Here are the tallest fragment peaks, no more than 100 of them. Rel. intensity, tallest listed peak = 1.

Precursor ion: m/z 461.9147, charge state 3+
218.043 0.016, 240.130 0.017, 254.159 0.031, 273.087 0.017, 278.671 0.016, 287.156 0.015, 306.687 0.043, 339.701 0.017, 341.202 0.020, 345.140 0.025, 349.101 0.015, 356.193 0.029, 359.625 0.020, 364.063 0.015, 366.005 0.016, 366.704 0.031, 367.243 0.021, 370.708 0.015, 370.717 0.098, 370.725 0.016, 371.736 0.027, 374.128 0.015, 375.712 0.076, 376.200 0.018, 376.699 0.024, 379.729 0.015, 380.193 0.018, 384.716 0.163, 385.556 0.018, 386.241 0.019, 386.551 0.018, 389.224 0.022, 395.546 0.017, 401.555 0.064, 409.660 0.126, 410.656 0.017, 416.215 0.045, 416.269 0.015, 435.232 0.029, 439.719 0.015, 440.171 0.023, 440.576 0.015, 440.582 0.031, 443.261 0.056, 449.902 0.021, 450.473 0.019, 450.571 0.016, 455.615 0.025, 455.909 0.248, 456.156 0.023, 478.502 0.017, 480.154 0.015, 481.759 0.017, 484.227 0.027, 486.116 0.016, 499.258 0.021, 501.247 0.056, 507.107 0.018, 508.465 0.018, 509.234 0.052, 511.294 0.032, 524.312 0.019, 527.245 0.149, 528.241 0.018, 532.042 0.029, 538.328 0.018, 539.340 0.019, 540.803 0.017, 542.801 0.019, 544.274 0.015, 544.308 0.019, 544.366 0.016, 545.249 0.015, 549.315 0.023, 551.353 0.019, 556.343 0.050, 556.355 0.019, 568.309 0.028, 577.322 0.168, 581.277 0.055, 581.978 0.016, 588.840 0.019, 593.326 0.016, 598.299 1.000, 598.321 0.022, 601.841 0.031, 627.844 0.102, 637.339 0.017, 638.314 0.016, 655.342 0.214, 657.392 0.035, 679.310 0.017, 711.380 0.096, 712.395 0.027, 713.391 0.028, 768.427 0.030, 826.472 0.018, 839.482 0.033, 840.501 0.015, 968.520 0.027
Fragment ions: PR internal = 254.159; y2 = 345.140; y5++ = 356.193; LPR internal = 367.243; b7-H2O++ = 384.716; KEK internal = 386.241; b4 = 416.215; GKEK internal = 443.261; prec-H2O+++ = 455.909; y3-NH3 = 484.227; y3 = 501.247; b9-H2O++ = 511.294; b5-H2O = 527.245; b5 = 545.249; y9-H2O++ = 568.309; y9++ = 577.322; y4-NH3 = 581.277; b10-NH3++ = 593.326; y4 = 598.299; b10++ = 601.841; y10++ = 627.844; b6-H2O = 655.342; y5 = 711.380; b7-H2O = 768.427; y6 = 839.482; y7 = 968.520
Best candidate: ETGKEKLPRYY
Probability: 0.99
Competing matches: none close
Modifications: none; Calculated mass: 1382.7194 Da; Error: +2.1 ppm; Matched intensity: 60%; Bonds covered: 9 of 10; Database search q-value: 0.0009; Taxon: Mus musculus; Residues the ladder does not order: G3-K4

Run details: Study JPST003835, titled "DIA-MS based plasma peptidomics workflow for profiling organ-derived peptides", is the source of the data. The specimen is from Mus musculus. Conditions of this sample: material: kidney; extract: endogenous peptide extract. The peptides were measured without protease digestion. Tandem mass spectra were obtained on timsTOF HT.